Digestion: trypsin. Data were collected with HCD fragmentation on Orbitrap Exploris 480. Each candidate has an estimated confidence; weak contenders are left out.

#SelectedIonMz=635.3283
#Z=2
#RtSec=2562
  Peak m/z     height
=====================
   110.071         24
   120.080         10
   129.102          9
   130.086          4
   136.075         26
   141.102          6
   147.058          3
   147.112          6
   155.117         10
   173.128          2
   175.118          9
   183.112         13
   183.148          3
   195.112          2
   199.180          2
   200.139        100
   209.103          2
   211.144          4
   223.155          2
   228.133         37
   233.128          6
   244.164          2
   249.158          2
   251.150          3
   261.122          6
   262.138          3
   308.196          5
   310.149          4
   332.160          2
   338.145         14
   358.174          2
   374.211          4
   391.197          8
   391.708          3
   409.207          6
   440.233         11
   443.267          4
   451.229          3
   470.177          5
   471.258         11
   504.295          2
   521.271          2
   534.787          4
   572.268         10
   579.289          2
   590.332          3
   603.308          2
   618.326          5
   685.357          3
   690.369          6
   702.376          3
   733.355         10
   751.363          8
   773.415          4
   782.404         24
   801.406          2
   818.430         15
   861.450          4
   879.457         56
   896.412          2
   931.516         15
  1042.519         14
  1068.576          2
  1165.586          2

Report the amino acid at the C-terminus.
Lysine (K).

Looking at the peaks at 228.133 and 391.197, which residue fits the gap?
Observed 163.064, residue mass 163.063, matched to tyrosine (Y).

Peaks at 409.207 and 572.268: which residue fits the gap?
Spacing 163.061 -> tyrosine (Y), residue mass 163.063.

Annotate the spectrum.
* 147.112 = y1 +K
* 262.138 = y2 +D
* 409.207 = y3 +F
* 572.268 = y4 +Y
* 685.357 = y5 +L
* 782.404 = y6 +P
* 391.708 = y6(2+)
* 879.457 = y7 +P
* 440.233 = y7(2+)
* 1042.519 = y8 +Y
* 228.133 = b2 +NI
* 391.197 = b3 +Y
* 861.450 = b7
* 129.102 = y1-H2O
* 130.086 = y1-NH3
* 200.139 = a2
* 183.148 = int. PL-CO
* 195.112 = int. PP
* 211.144 = int. PL
* 233.128 = int. YP-CO
* 261.122 = int. YP
* 308.196 = int. PPL
* 358.174 = int. YPP
* 471.258 = int. IYPP
* 521.271 = int. PLYF
* 618.326 = int. PPLYF
* 733.355 = int. PPLYFD
* 120.080 = imm. F
* 136.075 = imm. Y

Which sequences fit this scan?
1) NIYPPLYFDK [very strong]